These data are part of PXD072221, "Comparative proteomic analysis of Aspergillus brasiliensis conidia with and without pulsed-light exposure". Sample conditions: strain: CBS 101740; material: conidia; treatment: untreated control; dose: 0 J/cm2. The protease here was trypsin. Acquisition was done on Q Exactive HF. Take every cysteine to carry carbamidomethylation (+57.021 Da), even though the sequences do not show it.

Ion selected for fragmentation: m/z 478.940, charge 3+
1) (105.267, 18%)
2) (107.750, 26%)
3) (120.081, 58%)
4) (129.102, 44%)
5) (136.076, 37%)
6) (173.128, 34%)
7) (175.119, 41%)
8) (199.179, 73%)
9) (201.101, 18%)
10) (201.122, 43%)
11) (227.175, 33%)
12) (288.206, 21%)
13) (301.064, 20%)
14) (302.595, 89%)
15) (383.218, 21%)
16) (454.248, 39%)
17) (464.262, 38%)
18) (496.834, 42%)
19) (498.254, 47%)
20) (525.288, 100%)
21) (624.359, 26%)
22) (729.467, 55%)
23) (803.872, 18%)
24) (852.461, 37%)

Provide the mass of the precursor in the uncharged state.
The value is 1433.798 Da, the product of (m/z − 1.00728) and 3.

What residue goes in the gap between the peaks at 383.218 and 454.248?
The distance between the peaks is 71.030, which fits the residue mass of alanine (A), 71.037.

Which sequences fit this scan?
LSPATLDLVAAAHR, very high, 99%

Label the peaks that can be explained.
y1 (175.119); y3 (383.218); y4 (454.248); y5 (525.288); y6 (624.359); y8 (852.461); b2 (201.122); a2 (173.128); internal-PATLD (498.254)

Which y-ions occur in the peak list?
y1, y3, y4, y5, y6 and y8.